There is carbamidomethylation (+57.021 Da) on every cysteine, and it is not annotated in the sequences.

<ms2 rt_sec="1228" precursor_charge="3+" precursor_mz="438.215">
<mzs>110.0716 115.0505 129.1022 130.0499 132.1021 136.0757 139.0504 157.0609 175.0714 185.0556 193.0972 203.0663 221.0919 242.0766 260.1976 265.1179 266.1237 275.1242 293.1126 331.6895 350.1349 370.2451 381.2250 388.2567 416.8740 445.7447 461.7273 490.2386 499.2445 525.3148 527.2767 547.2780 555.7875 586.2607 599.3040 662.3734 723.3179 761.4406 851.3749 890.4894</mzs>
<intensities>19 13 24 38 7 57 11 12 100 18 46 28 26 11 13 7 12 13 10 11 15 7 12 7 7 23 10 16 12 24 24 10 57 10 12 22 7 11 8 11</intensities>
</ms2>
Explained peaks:
132.1021 y1
260.1976 y2
388.2567 y3
525.3148 y4
662.3734 y5
331.6895 y5^2+
761.4406 y6
381.2250 y6^2+
890.4894 y7
445.7447 y7^2+
527.2767 y8^2+
555.7875 y9^2+
599.3040 y10^2+
203.0663 b2
370.2451 y3-H2O
547.2780 y9-NH3^2+
185.0556 b2-H2O
242.0766 b3-H2O
175.0714 a2
193.0972 int GY-CO
221.0919 int GY
265.1179 int YE-CO
266.1237 int HQ
275.1242 int HH
293.1126 int YE
350.1349 int GYE
110.0716 imm H
136.0757 imm Y
Top hit: DSGYEVHHQKL
Confidence: confident
Other contenders: none close
PTMs: none; Monoisotopic mass: 1311.6208 Da; Protein: Amyloid-beta precursor protein (APP, P05067); Position in protein: 678-688; Peptide ends: one end was not made by the enzyme

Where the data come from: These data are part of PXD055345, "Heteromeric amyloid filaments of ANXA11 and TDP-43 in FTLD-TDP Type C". The sample was prepared from Homo sapiens. The digesting enzyme was chymotrypsin. Instrument: Q Exactive Plus; fragmentation: HCD.